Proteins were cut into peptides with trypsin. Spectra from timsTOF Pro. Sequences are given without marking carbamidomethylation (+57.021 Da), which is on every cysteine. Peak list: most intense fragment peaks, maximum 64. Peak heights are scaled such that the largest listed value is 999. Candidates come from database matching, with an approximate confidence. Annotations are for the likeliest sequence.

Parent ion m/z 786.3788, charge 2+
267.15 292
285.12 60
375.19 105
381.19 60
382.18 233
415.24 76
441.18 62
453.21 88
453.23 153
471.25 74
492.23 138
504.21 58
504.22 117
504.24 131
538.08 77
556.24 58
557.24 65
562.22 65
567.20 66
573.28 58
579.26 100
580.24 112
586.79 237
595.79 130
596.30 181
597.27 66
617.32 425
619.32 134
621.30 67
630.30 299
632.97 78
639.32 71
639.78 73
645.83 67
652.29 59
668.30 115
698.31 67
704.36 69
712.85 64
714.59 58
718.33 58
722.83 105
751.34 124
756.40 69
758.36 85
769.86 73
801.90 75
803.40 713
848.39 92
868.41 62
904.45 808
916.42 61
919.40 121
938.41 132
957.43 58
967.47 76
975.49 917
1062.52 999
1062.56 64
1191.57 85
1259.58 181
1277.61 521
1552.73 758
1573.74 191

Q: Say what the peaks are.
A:
* 375.19 = y3
* 504.24 = y4
* 617.32 = y5
* 803.40 = y6
* 904.45 = y7
* 975.49 = y8
* 1062.52 = y9
* 595.79 = y10 2+
* 1277.61 = y11
* 639.32 = y11 2+
* 712.85 = y12 2+
* 382.18 = b3
* 597.27 = b5
* 668.30 = b6
* 586.79 = y10-H2O 2+
* 1259.58 = y11-H2O
* 630.30 = y11-H2O 2+
* 492.23 = b4-H2O
* 579.26 = b5-H2O
* 580.24 = b5-NH3
* 751.34 = b7-H2O
* 938.41 = b8-NH3
* 267.15 = a2
* 596.30 = y10 2+ iso1

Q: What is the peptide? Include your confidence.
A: FFSQSATWIEAER
Confidence: secure, 99%

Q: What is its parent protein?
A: Ladderlectin-like (LOC113105138, A0A6P6PM08, Carassius auratus), residues 59 to 71; it is shared, with other genes numbering 4.

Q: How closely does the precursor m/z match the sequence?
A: +0.9 ppm, based on a calculated m/z of 786.3781.